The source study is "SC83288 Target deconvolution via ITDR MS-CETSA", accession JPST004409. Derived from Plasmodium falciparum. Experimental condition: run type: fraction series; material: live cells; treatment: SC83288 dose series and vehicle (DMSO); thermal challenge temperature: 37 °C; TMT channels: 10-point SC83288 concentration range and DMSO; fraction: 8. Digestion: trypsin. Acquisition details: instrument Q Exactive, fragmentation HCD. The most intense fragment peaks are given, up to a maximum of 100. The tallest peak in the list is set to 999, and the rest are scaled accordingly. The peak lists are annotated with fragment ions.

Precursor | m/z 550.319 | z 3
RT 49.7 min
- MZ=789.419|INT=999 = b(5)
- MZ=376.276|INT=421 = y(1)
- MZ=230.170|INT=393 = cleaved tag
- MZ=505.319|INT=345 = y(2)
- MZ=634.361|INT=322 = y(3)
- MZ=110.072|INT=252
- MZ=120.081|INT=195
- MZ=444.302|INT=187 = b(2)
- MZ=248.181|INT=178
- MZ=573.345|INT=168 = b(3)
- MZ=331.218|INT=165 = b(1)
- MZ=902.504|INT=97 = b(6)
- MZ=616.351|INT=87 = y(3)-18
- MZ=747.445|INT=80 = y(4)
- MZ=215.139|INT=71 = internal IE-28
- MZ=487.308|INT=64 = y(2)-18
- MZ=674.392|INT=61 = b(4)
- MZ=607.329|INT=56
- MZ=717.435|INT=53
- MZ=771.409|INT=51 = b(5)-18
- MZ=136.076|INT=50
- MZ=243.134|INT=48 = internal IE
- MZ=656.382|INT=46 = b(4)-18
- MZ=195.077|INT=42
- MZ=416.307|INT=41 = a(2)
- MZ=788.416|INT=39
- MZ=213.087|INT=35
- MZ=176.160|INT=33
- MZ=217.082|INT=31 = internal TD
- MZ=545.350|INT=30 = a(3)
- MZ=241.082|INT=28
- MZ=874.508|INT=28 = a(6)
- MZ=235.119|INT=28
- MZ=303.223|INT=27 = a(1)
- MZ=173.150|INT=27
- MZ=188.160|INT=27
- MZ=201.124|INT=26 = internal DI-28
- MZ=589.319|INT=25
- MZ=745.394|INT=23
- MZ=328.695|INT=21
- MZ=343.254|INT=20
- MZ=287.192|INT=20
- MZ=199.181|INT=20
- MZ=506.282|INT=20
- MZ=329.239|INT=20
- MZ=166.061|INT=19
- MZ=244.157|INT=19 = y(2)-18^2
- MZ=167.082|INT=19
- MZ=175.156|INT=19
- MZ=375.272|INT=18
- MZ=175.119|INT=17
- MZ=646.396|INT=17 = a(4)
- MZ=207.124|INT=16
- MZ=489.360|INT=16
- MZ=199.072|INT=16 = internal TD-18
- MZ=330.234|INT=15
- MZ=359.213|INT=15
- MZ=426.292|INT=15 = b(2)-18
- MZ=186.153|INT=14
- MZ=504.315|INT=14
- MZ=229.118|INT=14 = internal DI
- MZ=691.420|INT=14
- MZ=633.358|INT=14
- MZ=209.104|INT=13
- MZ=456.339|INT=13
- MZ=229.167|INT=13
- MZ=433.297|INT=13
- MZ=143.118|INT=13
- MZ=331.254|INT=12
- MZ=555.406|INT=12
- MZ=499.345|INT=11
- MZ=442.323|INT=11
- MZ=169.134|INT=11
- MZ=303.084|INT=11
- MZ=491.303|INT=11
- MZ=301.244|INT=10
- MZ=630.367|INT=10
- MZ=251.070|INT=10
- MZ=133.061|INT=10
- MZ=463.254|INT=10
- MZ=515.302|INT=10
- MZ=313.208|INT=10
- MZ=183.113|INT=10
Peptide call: [+229.1629]-TIETDILEEK[+229.1629]
Chance of being right: 0.99
PTMs: a TMT 6/10/11-plex tag on the N-terminus and a TMT 6/10/11-plex tag on K10
Bond coverage: 9 of 9
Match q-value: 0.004
Source protein: Circumsporozoite protein (LSA-3, Q9U0P0)